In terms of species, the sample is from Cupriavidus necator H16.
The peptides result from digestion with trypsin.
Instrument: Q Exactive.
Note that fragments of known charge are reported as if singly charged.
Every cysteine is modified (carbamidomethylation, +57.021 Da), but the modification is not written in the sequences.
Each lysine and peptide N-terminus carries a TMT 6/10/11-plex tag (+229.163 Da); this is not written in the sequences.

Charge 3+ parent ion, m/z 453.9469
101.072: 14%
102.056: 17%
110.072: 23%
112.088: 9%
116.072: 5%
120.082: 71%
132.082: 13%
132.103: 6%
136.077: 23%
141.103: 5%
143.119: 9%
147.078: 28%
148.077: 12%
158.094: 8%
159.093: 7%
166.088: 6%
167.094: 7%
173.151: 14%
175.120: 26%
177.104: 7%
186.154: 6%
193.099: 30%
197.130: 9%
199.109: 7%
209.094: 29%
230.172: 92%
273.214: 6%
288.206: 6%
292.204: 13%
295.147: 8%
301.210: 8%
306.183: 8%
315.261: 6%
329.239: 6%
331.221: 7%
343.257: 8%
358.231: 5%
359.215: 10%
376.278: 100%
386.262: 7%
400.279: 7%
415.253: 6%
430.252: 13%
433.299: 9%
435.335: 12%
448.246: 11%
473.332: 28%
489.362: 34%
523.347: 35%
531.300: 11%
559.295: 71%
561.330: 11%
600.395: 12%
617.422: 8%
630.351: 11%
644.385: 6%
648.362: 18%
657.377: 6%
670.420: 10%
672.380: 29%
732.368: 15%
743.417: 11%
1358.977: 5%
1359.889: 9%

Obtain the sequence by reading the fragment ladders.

With a charge of 3+, the precursor at m/z 453.9469 amounts to 1358.819 Da as a neutral molecule.

Series: y; read from: C-terminus; start: water plus a proton (19.018):
y1 376.278: +357.260 = K(+229.16)
y2 489.362: +113.084 = L/I
y3 617.422: +128.060 = Q
Last y ion to whole peptide (MH+): 742.40 = a gap, not read here

b ladder, read from the N-terminal end, beginning with a proton (1.007):
b1 359.215: +358.208 = E with the terminal +229.16
b2 430.252: +71.037 = A
b3 559.295: +129.043 = E
b4 672.380: +113.085 = L/I
b5 743.417: +71.037 = A
Between the last b ion and the whole peptide (MH+ - H2O): 598.40 = a gap, not read here

With a calculated mass of 1358.818 Da, EAEIAQLK is the matched peptide. The steps do not tell L from I, so the letters chosen there are not shown by the ladders.

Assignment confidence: 0.99
Matched peaks:
immonium Q	101.072
immonium E	102.056
cleaved tag	230.172
a1	331.221
b1	359.215
y1	376.278
b2	430.252
y2	489.362
a3	531.300
b3	559.295
y3-NH3	600.395
y3	617.422
a4	644.385
b4	672.380
b5	743.417